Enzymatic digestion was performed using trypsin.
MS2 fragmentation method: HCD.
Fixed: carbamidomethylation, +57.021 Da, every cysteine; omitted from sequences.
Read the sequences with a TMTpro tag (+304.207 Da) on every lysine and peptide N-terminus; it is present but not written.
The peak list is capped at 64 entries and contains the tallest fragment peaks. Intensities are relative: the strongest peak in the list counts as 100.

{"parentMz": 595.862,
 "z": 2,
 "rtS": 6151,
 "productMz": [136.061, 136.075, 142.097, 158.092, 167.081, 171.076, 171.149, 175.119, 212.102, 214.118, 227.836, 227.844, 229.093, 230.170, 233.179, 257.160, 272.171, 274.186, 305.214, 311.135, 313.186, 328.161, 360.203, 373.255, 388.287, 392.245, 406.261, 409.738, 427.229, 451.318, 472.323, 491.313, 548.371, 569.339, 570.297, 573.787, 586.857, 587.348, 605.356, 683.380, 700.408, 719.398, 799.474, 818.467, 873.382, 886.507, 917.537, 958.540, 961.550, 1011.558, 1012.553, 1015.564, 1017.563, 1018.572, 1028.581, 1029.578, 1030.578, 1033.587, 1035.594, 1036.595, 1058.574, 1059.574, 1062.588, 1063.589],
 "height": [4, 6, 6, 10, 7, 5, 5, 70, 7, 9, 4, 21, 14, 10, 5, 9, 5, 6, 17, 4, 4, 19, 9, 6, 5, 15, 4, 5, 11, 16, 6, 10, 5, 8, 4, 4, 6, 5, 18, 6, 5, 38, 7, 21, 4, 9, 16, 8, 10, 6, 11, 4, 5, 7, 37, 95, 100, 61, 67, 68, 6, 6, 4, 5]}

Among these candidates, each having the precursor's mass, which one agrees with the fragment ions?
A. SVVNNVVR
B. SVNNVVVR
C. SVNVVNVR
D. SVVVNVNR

The answer is B, SVNNVVVR. The b and y ions that match come to 9 for A, 12 for B, 8 for C and 5 for D.

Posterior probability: 99%
Fragment annotation:
* 175.119 = y1+ +R
* 274.186 = y2+ +V
* 373.255 = y3+ +V
* 472.323 = y4+ +V
* 700.408 = y6+ +NN
* 799.474 = y7+ +V
* 392.245 = b1+ +S
* 491.313 = b2+ +V
* 605.356 = b3+ +N
* 719.398 = b4+ +N
* 818.467 = b5+ +V
* 917.537 = b6+ +V
* 158.092 = y1-NH3+
* 257.160 = y2-NH3+
* 569.339 = y5-NH3+
* 683.380 = y6-NH3+
* 586.857 = precursor-H2O++
* 587.348 = precursor-NH3++
* 313.186 = int NVV
* 328.161 = int VNN
* 427.229 = int VNNV
* 305.214 = cleaved tag